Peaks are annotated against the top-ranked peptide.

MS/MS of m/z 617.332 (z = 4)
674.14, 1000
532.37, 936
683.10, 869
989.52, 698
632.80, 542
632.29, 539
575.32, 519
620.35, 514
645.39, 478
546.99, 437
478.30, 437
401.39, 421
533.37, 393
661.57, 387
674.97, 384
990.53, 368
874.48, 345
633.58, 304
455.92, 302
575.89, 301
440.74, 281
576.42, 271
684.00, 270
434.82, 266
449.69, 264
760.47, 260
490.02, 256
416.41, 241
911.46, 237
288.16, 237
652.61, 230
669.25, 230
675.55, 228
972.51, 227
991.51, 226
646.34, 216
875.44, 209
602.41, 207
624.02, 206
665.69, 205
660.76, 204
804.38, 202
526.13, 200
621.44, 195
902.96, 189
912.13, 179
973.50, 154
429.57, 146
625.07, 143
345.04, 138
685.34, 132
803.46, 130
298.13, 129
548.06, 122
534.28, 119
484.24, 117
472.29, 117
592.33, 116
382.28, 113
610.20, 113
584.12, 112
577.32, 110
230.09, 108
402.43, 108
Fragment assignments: 803.46: y8, 874.48: y9, 575.32: b5, 989.52: b19++, 472.29: y5-H2O, 298.13: b3-NH3, 875.44: y9 13C
Putative IDs:
#1 ANELFVGRVAM[Oxidation]IGFAASLLGEALT | fair

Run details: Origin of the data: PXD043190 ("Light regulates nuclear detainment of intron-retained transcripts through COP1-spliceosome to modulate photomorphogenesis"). The sample derives from Arabidopsis thaliana. Conditions of this sample: genotype: DCS6 overexpression (YFP tag); treatment: immunoprecipitation bait DCS6 (YFP tag). The sample was digested using trypsin. Mass spectrometer: Orbitrap Fusion. Fragmentation method: HCD. Fragments were measured at unit resolution, so match them within 0.5 m/z.